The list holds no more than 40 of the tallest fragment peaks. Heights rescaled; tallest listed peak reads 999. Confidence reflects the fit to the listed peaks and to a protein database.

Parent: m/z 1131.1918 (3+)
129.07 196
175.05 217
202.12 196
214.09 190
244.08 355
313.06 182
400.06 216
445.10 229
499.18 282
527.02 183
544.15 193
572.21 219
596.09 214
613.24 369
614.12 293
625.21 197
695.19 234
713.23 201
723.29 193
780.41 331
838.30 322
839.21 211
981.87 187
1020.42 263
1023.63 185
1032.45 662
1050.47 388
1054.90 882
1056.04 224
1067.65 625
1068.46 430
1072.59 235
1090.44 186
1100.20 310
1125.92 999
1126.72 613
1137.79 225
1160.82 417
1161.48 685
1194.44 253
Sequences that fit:
- VNSNESVVGWWATGNDVTNHSSVIHEYYAR: high
Elemental formula: C149H215N43O49 | Theoretical neutral mass: 3390.5654 Da | Bond coverage: 10 of 29 | Source protein: Eukaryotic translation initiation factor 3 subunit F-1 (eIF3f1, Q9VN50) | Species: Drosophila melanogaster | Residues whose order the peaks leave open: V1-N2, S3-E5, S6-W10, G14-S22, V23-I24, H25-E26, Y27-A29
Peak assignments: {"y1": 175.05, "b2": 214.09, "b5": 544.15, "y4": 572.21, "b6-H2O or y10^2+": 613.24, "b7-NH3": 713.23, "y6": 838.30, "y6 isotope": 839.21, "y17^2+": 981.87, "y18^2+": 1032.45, "y8": 1050.47, "y19^2+": 1067.65, "b10": 1072.59, "y20^2+": 1160.82}

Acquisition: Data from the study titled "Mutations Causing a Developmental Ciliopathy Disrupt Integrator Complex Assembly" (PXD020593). Species in the dataset: Drosophila melanogaster and Homo sapiens. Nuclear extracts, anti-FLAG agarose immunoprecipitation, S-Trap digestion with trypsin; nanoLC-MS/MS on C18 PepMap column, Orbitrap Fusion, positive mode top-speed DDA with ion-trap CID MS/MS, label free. Sample conditions: strain: S2. The proteins underwent trypsin digestion. MS used: Orbitrap Fusion. Fragment m/z values are accurate only to about 0.5.